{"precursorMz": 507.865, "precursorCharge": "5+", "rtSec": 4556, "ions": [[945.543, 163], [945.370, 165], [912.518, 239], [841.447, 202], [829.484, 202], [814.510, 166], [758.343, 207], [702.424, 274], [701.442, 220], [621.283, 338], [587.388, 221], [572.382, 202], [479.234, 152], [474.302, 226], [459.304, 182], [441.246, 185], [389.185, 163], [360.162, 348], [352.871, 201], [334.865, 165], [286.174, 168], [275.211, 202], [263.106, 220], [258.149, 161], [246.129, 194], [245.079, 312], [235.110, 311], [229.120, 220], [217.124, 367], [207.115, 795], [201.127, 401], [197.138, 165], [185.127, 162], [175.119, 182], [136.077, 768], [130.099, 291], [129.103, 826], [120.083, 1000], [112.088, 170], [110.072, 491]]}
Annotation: 621.28 (y7), 758.34 (y8 +H), 129.10 (b2++ +KK), 912.52 (b9), 258.15 (y2-H2O), 110.07 (imm. H), 120.08 (imm. F)
Leading candidate: KKLGLADDALPFDFVFHGGSGSEK
Posterior probability: 60%
Close rivals: anything else, 40%
Neutral mass: 2534.289 Da

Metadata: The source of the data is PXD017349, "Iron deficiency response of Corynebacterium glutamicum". The sample was prepared from Corynebacterium glutamicum ATCC 13032. Sample conditions: strain: ATCC 13032; genotype: wild type; material: cells; medium: glucose minimal medium; time: late exponential phase; treatment: regular iron; dose: 36 µM iron. enzyme=trypsin. Measured on TripleTOF 6600.